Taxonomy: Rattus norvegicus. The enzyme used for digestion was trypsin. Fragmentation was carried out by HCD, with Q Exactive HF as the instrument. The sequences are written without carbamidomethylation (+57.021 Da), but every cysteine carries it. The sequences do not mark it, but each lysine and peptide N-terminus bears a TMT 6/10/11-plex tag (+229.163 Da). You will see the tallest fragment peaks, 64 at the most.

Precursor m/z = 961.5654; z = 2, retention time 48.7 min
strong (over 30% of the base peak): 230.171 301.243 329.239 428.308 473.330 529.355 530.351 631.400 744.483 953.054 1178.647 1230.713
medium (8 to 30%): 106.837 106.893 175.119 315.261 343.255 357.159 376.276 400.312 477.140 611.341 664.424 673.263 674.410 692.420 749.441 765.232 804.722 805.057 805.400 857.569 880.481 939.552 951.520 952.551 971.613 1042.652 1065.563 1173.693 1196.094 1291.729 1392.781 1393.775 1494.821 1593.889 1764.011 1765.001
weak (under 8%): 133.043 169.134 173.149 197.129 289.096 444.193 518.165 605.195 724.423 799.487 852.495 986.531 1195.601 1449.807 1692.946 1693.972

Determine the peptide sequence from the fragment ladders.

The precursor ion (m/z 961.5654, charge 2+) has a neutral mass of 1921.116 Da.

Reading the y ions from the C-terminus, with water plus a proton (19.018) as the start:
y1 376.276: +357.258 = K(+229.16)
y2 473.330: +97.054 = P
y3 530.351: +57.021 = G
y4 631.400: +101.049 = T
y5 744.483: +113.083 = L/I
y6 857.569: +113.086 = L/I
y7 971.613: +114.044 = N
y8 1042.652: +71.039 = A
y9 1173.693: +131.041 = M
y10 1230.713: +57.020 = G
y11 1393.775: +163.062 = Y
y12 1494.821: +101.046 = T
y13 1593.889: +99.068 = V
End of the y ladder to MH+: 328.23 = V with the terminal +229.16

b ions in order from the N-terminus, measured from a proton (1.007):
b1 329.239: +328.232 = V with the terminal +229.16
b2 428.308: +99.069 = V
b3 529.355: +101.047 = T
b4 692.420: +163.065 = Y
b5 749.441: +57.021 = G
b6 880.481: +131.040 = M
b7 951.520: +71.039 = A
b8 1065.563: +114.043 = N
b9 1178.647: +113.084 = L/I
b10 1291.729: +113.082 = L/I
b11 1392.781: +101.052 = T
b12 1449.807: +57.026 = G
Step from the final b ion to the whole peptide (MH+ - H2O): 454.31 = possibly K(+229.16) + P

We match the spectrum to VVTYGMANLLTGPK, calculated mass 1921.111 Da. Note that the steps do not separate L from I.

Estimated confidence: 99%
Explained peaks: 230.171 is intact tag, 301.243 is a1, 329.239 is b1, 376.276 is y1, 400.312 is a2, 428.308 is b2, 473.330 is y2, 529.355 is b3, 530.351 is y3, 631.400 is y4, 664.424 is a4, 674.410 is b4-H2O, 692.420 is b4, 744.483 is y5, 749.441 is b5, 857.569 is y6, 880.481 is b6, 951.520 is b7, 952.551 is precursor-H2O^2+, 953.054 is precursor-NH3^2+, 971.613 is y7, 1042.652 is y8, 1065.563 is b8, 1173.693 is y9, 1178.647 is b9, 1230.713 is y10, 1291.729 is b10, 1392.781 is b11, 1393.775 is y11, 1449.807 is b12, 1494.821 is y12, 1593.889 is y13